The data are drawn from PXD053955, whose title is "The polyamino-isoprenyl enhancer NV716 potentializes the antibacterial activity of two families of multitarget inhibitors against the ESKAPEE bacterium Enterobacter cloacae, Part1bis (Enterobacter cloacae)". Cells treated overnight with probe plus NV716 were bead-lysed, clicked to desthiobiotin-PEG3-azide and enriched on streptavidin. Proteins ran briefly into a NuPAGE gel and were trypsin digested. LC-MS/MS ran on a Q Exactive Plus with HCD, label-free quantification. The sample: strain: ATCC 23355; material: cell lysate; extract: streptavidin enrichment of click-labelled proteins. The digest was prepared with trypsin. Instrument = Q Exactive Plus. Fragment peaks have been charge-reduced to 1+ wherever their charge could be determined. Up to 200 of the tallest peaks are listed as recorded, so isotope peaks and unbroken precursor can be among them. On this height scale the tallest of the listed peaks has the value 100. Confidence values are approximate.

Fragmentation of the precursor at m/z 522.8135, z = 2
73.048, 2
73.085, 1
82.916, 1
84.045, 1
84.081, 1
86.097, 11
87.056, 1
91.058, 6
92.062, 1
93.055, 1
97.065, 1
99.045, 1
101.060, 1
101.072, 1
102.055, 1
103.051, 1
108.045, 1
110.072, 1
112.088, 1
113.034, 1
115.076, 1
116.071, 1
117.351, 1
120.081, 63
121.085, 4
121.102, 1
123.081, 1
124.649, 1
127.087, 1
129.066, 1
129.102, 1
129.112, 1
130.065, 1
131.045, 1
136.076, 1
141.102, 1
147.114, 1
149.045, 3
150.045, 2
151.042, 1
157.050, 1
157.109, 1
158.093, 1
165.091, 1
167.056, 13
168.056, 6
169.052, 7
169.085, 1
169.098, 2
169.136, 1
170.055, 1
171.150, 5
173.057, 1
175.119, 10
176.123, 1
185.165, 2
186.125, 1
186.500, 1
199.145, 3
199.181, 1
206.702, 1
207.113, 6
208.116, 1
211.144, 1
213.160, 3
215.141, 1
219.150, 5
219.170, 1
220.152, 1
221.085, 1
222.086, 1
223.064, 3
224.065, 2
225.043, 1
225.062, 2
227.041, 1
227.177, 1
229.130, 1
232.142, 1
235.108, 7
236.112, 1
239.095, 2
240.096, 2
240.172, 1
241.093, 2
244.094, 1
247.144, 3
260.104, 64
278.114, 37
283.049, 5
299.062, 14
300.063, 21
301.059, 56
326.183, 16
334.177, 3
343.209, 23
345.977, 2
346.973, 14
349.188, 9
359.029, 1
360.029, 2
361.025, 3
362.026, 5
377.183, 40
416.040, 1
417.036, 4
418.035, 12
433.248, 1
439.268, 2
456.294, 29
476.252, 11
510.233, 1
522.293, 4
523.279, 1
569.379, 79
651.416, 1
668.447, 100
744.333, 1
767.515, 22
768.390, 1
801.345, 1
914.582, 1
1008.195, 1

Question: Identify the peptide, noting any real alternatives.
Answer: (carb)-SFVVIIPAR
Chance of being right: 90%

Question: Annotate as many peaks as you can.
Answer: 86.097 immonium L/I, 103.051 a1, 112.088 immonium R-NH3, 120.081 immonium F, 121.085 immonium F isotope, 129.112 immonium R, 131.045 b1, 141.102 int(PA-CO), 157.109 y1-H2O, 158.093 y1-NH3, 169.098 int(PA), 171.150 int(VV-CO), 175.119 y1, 176.123 y1 isotope, 185.165 int(VI-CO), 199.145 int(VV), 199.181 int(II-CO), 211.144 int(IP), 213.160 int(VI), 219.150 int(FV-CO), 220.152 int(FV-CO) isotope, 227.177 int(II), 229.130 y2-NH3, 247.144 int(FV), 260.104 b2-H2O, 278.114 b2, 326.183 y3-NH3, 343.209 y3, 349.188 a3, 377.183 b3, 439.268 y4-NH3, 456.294 y4, 476.252 b4, 569.379 y5, 651.416 y6-NH3, 668.447 y6, 767.515 y7, 914.582 y8